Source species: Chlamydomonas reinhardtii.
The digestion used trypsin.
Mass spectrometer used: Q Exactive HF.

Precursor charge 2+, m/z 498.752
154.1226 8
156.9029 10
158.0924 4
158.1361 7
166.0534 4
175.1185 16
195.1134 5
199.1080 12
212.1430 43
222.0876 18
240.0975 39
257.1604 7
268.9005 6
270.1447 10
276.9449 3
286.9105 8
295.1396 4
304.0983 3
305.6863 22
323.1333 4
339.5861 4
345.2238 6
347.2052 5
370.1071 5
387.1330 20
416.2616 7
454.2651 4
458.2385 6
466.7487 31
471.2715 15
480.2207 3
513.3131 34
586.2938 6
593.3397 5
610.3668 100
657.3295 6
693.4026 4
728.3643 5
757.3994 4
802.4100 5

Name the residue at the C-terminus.
R = arginine.

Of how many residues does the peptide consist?
A total of 9 residues.

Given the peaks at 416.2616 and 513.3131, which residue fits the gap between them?
The distance between the peaks is 97.0515, which fits the residue mass of proline (P), 97.0528.

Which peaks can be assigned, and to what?
y1-NH3 = 158.0924 | y1 = 175.1185 | internal-PP = 195.1134 | b2-H2O = 222.0876 | b2 = 240.0975 | y5++ = 257.1604 | y6++ = 305.6863 | b3-CH4SO = 323.1333 | y3 = 345.2238 | b3-NH3 = 370.1071 | b3 = 387.1330 | y4 = 416.2616 | precursor-CH4SO++ = 466.7487 | y5 = 513.3131 | y6-NH3 = 593.3397 | y6 = 610.3668 | y7-CH4SO = 693.4026 | y7 = 757.3994

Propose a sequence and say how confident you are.
(pyro)-QQM(ox)PPAGLR
Estimated confidence: 99%